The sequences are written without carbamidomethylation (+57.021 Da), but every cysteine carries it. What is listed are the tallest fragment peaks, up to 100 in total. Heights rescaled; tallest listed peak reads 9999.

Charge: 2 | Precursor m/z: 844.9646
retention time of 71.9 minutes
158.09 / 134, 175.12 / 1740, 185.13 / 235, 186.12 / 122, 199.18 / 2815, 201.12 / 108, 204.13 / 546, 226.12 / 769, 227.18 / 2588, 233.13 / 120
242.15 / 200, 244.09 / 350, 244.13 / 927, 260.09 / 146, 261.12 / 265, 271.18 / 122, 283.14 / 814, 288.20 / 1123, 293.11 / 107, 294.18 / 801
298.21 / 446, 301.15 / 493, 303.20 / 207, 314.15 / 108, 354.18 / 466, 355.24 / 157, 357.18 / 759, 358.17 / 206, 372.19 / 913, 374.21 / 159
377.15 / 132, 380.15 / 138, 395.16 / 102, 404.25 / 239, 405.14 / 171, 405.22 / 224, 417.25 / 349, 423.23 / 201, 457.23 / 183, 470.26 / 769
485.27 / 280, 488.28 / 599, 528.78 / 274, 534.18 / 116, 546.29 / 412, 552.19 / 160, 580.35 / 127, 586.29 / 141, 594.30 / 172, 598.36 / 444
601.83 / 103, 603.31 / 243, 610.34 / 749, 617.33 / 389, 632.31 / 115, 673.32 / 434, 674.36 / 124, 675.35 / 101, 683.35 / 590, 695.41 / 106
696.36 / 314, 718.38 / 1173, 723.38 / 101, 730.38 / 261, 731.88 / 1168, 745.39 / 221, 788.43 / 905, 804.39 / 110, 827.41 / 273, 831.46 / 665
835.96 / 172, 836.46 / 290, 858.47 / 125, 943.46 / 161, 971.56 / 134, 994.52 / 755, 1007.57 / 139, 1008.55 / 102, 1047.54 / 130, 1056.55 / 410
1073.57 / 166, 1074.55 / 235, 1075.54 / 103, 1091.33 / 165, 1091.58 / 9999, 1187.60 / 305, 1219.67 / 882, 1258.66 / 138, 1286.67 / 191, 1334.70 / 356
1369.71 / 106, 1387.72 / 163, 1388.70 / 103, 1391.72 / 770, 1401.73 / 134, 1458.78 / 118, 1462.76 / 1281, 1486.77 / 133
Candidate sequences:
1. ILAGDKPYITAEELR [0.99]
Modifications: none
Precursor error: +0.1 ppm
Peak identities:
158.09 y1-NH3
175.12 y1
185.13 int. LA
199.18 a2
227.18 b2
233.13 int. PY-CO
242.15 int. LAG
244.09 int. AGD
244.13 int. DK
261.12 int. PY
271.18 y2-NH3
288.20 y2
298.21 b3
301.15 int. GDK
355.24 b4
357.18 int. LAGD
372.19 int. AGDK
374.21 int. PYI
417.25 y3
470.26 b5
546.29 y4
598.36 b6
601.83 y10-NH3²⁺
610.34 y10²⁺
617.33 y5
695.41 b7
696.36 y12²⁺
718.38 y6
723.38 y13-NH3²⁺
731.88 y13²⁺
788.43 y14²⁺
831.46 y7
835.96 prec-H2O²⁺
836.46 prec-H2O²⁺ iso1
858.47 b8
971.56 b9
994.52 y8
1073.57 y9-H2O
1074.55 y9-NH3
1091.58 y9
1219.67 y10
1334.70 y11
1391.72 y12
1401.73 b13
1462.76 y13

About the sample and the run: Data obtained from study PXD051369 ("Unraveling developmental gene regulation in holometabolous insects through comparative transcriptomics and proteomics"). The sample derives from Bombyx mori. Conditions of this sample: material: whole animal; time: pupa, day 3 post-pupation; stage: pupa. The proteins underwent trypsin digestion. Fragmentation was carried out by HCD, with Orbitrap Exploris 480 as the instrument.